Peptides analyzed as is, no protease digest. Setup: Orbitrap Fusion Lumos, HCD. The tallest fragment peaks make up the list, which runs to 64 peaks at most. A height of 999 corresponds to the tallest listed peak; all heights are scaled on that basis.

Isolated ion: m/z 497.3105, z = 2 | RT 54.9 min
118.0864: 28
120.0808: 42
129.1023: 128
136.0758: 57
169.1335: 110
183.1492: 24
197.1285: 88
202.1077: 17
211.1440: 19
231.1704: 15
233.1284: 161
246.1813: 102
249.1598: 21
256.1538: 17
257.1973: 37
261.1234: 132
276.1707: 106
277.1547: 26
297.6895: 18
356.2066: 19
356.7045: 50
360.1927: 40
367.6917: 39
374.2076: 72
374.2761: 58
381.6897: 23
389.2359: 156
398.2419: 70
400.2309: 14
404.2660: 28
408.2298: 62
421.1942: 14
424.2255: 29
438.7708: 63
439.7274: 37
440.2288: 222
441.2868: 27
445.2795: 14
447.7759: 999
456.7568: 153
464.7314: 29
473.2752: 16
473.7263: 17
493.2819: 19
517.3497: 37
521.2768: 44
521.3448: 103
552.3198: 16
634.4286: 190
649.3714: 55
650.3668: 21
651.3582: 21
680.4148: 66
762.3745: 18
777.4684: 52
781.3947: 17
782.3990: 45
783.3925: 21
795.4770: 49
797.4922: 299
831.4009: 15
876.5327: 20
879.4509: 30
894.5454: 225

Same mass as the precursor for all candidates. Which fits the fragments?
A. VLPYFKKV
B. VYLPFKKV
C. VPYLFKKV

VPYLFKKV, candidate C. The counts of b and y ions that match are 9 for A, 9 for B and 13 for C.

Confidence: 0.99
What each peak is: 118.0864 y1+, 120.0808 Imm-F, 136.0758 Imm-Y, 169.1335 a2+, 197.1285 b2+, 233.1284 int PY-CO, 246.1813 y2+, 249.1598 int YL-CO, 257.1973 int KK, 261.1234 int PY, 276.1707 int FK, 277.1547 int YL, 360.1927 b3+, 374.2076 int PYL, 374.2761 y3+, 404.2660 int FKK, 424.2255 int YLF, 438.7708 b7++, 445.2795 a4+, 447.7759 y7++, 473.2752 b4+, 517.3497 int LFKK, 521.2768 int PYLF, 521.3448 y4+, 552.3198 int YLFK, 634.4286 y5+, 649.3714 int PYLFK, 777.4684 int PYLFKK, 797.4922 y6+, 876.5327 b7+, 894.5454 y7+